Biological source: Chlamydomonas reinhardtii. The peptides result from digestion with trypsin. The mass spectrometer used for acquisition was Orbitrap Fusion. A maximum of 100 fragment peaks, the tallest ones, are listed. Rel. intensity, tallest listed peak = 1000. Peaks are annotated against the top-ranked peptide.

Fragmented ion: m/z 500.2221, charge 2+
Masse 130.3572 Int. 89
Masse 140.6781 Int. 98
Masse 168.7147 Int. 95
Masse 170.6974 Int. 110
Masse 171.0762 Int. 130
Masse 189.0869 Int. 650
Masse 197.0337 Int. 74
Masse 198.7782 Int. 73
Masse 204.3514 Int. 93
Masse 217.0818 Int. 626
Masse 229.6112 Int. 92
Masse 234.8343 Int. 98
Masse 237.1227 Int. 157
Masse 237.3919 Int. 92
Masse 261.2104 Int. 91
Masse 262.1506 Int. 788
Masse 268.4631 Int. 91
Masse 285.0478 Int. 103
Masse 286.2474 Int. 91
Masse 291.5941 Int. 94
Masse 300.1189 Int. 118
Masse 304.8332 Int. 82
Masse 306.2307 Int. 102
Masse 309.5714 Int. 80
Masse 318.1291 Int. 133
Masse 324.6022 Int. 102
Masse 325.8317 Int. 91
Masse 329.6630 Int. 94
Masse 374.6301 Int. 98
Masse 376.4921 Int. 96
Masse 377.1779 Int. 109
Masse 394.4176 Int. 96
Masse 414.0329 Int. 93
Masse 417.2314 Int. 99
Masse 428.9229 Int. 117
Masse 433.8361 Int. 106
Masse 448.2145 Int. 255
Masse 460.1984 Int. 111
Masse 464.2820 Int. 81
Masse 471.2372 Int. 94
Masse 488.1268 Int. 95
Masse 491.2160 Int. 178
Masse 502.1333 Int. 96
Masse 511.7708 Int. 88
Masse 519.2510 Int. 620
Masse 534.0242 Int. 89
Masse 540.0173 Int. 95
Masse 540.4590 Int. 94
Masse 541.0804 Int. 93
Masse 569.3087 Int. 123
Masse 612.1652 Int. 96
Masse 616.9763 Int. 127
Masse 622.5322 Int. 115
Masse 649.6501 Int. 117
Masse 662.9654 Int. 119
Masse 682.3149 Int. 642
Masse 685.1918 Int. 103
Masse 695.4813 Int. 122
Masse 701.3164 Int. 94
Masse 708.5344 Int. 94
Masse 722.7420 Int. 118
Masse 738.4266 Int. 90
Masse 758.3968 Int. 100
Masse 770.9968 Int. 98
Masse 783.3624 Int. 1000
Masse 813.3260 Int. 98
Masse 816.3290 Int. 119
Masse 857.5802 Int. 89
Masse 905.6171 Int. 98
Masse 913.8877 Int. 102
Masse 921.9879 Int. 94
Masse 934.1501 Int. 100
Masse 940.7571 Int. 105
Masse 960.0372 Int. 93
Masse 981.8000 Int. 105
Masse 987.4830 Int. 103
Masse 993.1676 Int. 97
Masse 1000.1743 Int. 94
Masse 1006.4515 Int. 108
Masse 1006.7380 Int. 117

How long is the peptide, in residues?
Number of residues: 9.

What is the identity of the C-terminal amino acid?
The residue is arginine (R).

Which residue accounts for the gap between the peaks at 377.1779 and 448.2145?
Delta = 71.0366; match: alanine (A) (residue mass 71.0371).

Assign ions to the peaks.
262.1506 y2 +SR, 377.1779 y3 +D, 448.2145 y4 +A, 519.2510 y5 +A, 682.3149 y6 +Y, 783.3624 y7 +T, 217.0818 b2 +SE, 318.1291 b3 +T, 300.1189 b3-H2O, 189.0869 a2, 491.2160 p-H2O²⁺

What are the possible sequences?
SETYAADSR (prob. 99%)